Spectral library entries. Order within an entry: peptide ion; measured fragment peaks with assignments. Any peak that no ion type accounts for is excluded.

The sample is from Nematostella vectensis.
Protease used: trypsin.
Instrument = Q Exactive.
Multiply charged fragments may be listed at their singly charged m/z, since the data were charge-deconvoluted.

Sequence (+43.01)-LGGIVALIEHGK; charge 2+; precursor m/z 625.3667
[102.055, 92](immonium E) [110.072, 136](immonium H) [129.102, 565](a1) [130.086, 31](y1-17) [143.118, 109](internal GI-28)
[147.113, 85](y1) [157.097, 223](b1) [157.134, 27](internal AL-28) [171.112, 102](internal GI) [185.128, 23](internal AL)
[185.164, 31](internal IV-28) [187.107, 20](y2-17) [204.134, 59](y2) [213.158, 18](internal IV) [214.118, 256](b2)
[215.139, 45](internal IE-28) [228.134, 196](internal GGI) [243.134, 18](internal IE) [271.140, 999](b3) [284.197, 26](internal IVA)
[327.202, 25](internal GGIV) [341.190, 215](y3) [356.228, 152](a4) [384.224, 371](b4) [452.224, 20](y4-18)
[470.236, 127](y4) [483.293, 84](b5) [518.809, 63](y10(2+)) [554.330, 73](b6) [583.322, 187](y5)
[696.403, 241](y6) [749.427, 20](y7-18) [767.439, 515](y7) [866.508, 809](y8) [979.590, 39](y9)
[1093.635, 236](y11)
Probability: 0.90

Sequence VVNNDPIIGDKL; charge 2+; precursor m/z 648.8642
[132.102, 22](y1) [171.149, 999](a2) [199.144, 339](b2) [260.197, 193](y2) [313.187, 42](b3)
[344.120, 165](internal NND) [414.234, 64](y4-18) [432.245, 414](y4) [443.192, 28](internal VNND) [525.231, 55](b5-17)
[542.257, 93](b5) [545.330, 294](y5) [624.373, 90](internal PIIGDK) [752.400, 32](b7) [755.465, 632](y7)
[870.497, 87](y8) [984.531, 129](y9) [1081.548, 109](y10-17) [1098.578, 490](y10)
Probability: 0.99